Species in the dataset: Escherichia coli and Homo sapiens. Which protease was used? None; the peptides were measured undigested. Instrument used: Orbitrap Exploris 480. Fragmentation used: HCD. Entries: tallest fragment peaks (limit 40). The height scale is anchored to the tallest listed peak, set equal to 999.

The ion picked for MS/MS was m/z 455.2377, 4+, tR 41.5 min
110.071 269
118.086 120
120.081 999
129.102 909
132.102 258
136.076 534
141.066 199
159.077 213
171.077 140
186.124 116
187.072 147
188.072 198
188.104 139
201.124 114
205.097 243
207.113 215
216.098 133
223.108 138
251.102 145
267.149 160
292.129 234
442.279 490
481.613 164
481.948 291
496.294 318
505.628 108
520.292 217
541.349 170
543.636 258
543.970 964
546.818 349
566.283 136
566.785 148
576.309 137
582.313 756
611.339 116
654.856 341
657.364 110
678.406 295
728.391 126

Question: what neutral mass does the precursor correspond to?
Taking the proton mass 1.00728 off the m/z and then multiplying by 4 gives 1816.922 Da.

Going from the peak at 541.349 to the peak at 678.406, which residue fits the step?
A gap of 137.057 fits histidine (H), residue mass 137.059.

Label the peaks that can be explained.
* 118.086 = y1 +V
* 442.279 = y4 +PRA
* 541.349 = y5 +V
* 678.406 = y6 +H
* 496.294 = y10²⁺
* 546.818 = y11²⁺ +T
* 611.339 = y12²⁺ +E
* 654.856 = y13²⁺ +S
* 728.391 = y14²⁺ +F
* 216.098 = b2 +NT
* 188.104 = a2
* 110.071 = immonium H
* 120.081 = immonium F

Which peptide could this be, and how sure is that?
NTFFSETGAGKHVPRAV 99%

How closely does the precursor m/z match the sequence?
Calculated m/z 455.2378 implies an error of -0.2 ppm.

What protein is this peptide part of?
Tubulin alpha-1A chain (TUBA1A, Q71U36, Homo sapiens), residues 50 to 66; it is shared, with other genes numbering 4.

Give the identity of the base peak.
Ion: immonium F. m/z: 120.081. Corresponds to the immonium ion of phenylalanine.

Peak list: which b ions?
b2.